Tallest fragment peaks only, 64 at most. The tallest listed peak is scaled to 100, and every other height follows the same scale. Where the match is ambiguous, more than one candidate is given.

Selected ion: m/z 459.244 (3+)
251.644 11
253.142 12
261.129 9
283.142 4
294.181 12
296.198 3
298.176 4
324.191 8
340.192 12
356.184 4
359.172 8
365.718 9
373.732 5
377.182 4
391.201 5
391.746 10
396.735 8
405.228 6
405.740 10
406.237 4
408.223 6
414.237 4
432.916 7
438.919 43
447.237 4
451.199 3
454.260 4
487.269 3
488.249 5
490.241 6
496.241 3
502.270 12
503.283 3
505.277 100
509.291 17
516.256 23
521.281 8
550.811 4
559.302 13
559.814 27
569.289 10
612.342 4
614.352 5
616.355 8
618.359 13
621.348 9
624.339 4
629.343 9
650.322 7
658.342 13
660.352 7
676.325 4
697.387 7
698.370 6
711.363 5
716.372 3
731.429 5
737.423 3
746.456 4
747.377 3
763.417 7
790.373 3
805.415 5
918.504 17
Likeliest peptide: RPFDLSTGPVMR [90%]
Modifications: none; Formula: C60H98N18O17S; Calculated monoisotopic mass: 1374.7078 Da; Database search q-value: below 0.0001; Protein's organism: Myxococcus xanthus; Measured neutral mass: 1374.710 Da; Order taken from the database: R1-F3, V10-R12
Fragment matches:
251.644 11 y(4)²⁺
253.142 12 unassigned
261.129 9 unassigned
283.142 4 unassigned
294.181 12 unassigned
296.198 3 unassigned
298.176 4 unassigned
324.191 8 unassigned
340.192 12 unassigned
356.184 4 unassigned
359.172 8 unassigned
365.718 9 unassigned
373.732 5 unassigned
377.182 4 unassigned
391.201 5 unassigned
391.746 10 unassigned
396.735 8 unassigned
405.228 6 y(3)
405.740 10 unassigned
406.237 4 unassigned
408.223 6 unassigned
414.237 4 unassigned
432.916 7 unassigned
438.919 43 unassigned
447.237 4 unassigned
451.199 3 unassigned
454.260 4 unassigned
487.269 3 unassigned
488.249 5 y(9)²⁺
490.241 6 unassigned
496.241 3 unassigned
502.270 12 unassigned
503.283 3 unassigned
505.277 100 unassigned
509.291 17 unassigned
516.256 23 b(4)
521.281 8 unassigned
550.811 4 unassigned
559.302 13 y(5)
559.814 27 unassigned
569.289 10 unassigned
612.342 4 unassigned
614.352 5 unassigned
616.355 8 unassigned
618.359 13 unassigned
621.348 9 unassigned
624.339 4 unassigned
629.343 9 b(5)
650.322 7 unassigned
658.342 13 unassigned
660.352 7 y(6)
676.325 4 unassigned
697.387 7 unassigned
698.370 6 unassigned
711.363 5 unassigned
716.372 3 b(6)
731.429 5 unassigned
737.423 3 unassigned
746.456 4 unassigned
747.377 3 y(7)
763.417 7 unassigned
790.373 3 unassigned
805.415 5 unassigned
918.504 17 unassigned

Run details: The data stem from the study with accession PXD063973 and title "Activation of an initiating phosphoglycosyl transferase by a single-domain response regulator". The sample was sourced from Myxococcus xanthus DK 1622. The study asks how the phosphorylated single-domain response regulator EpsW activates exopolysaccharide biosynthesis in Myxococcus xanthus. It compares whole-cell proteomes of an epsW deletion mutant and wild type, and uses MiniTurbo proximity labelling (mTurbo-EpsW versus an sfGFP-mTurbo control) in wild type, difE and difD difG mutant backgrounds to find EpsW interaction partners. Recorded for this sample: strain: DK1622 background; material: cells. The proteins were cleaved with trypsin. Note that the data were acquired on Orbitrap Exploris 480 with HCD fragmentation.